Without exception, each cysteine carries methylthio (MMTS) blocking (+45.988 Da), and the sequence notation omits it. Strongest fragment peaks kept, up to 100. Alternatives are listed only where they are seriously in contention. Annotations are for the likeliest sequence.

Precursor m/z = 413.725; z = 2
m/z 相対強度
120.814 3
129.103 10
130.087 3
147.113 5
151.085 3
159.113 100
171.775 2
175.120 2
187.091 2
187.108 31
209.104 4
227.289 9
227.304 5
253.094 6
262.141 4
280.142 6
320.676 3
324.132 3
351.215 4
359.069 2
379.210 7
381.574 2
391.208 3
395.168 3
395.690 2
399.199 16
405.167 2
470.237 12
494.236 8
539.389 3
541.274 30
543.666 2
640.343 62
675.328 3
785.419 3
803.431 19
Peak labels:
* 147.113 = y(1) +K
* 262.141 = y(2) +D
* 399.199 = y(3) +H
* 470.237 = y(4) +A
* 541.274 = y(5) +A
* 640.343 = y(6) +V
* 320.676 = y(6)²⁺
* 187.108 = b(2) +SV
* 129.103 = y(1)-H2O
* 130.087 = y(1)-NH3
* 159.113 = a(2)
* 209.104 = internal-AH
* 253.094 = internal-HD
* 280.142 = internal-AAH
* 324.132 = internal-AHD
* 379.210 = internal-VAAH
* 395.168 = internal-AAHD
Ranked matches:
  SVVAAHDK, probability 0.99
Modifications: none | Intensity explained: 79% | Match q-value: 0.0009 | Residues the ladder does not order: S1-V2

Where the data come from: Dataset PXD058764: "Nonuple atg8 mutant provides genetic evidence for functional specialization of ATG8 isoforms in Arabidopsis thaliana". The sample derives from Arabidopsis thaliana. Recorded for this sample: strain: Col-0; material: seedlings, 7-day-old; extract: streptavidin pull-down of biotinylated proteins, on-bead trypsin digest. The proteins were cleaved with trypsin. Precursors were fragmented using HCD; instrument: Orbitrap Exploris 480.